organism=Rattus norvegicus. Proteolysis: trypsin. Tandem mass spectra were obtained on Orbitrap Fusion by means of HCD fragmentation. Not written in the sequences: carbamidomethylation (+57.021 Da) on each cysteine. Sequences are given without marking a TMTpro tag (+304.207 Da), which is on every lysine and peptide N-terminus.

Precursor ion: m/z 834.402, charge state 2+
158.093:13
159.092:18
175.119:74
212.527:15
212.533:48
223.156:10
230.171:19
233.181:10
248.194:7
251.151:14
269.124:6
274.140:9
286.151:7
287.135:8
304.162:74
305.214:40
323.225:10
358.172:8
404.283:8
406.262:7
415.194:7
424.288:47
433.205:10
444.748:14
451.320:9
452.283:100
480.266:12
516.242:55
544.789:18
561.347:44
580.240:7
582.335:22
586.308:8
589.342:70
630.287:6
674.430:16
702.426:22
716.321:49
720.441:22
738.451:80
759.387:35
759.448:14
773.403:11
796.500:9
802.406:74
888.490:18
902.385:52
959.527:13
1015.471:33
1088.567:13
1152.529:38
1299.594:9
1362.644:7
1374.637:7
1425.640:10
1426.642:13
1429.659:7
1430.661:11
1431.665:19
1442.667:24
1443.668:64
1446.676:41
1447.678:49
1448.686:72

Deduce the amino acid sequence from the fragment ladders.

Given a precursor m/z of 834.402 and a charge of 2+, the neutral mass equals 1666.789 Da.

The y-ion series, read from the C-terminus, with a start of 19.018 (water plus a proton):
y1 175.119: +156.101 = R
y2 304.162: +129.043 = E
y3 433.205: +129.043 = E
y4 580.240: +147.035 = M(+15.99)
Delta mass, final y ion to intact peptide (MH+): 1087.56 = an open gap

From the N-terminus, the b series, with one proton (1.007) as its origin:
b1 452.283: +451.276 = F with the terminal +304.21
b2 589.342: +137.059 = H
b3 702.426: +113.084 = L/I
b4 759.448: +57.022 = G
b5 888.490: +129.042 = E
b6 959.527: +71.037 = A
b7 1088.567: +129.040 = E

The peptide matched here is FHLGEAEM(+15.99)EER; its mass is calculated as 1666.795 Da. The ladders do not distinguish L from I.

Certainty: 0.99
Assigned peaks: y1-NH3+ (158.093) | y1+ (175.119) | y2-H2O+ (286.151) | y2-NH3+ (287.135) | y2+ (304.162) | cleaved tag (305.214) | y3-H2O+ (415.194) | a1+ (424.288) | y3+ (433.205) | b5++ (444.748) | b1+ (452.283) | b6++ (480.266) | y4-CH4SO+ (516.242) | b7++ (544.789) | a2+ (561.347) | y4+ (580.240) | b2+ (589.342) | a3+ (674.430) | b3+ (702.426) | y6-CH4SO+ (716.321) | b4+ (759.448) | prec-CH4SO++ (802.406) | b5+ (888.490) | y8-CH4SO+ (902.385) | b6+ (959.527) | y9-CH4SO+ (1015.471) | b7+ (1088.567) | y10-CH4SO+ (1152.529)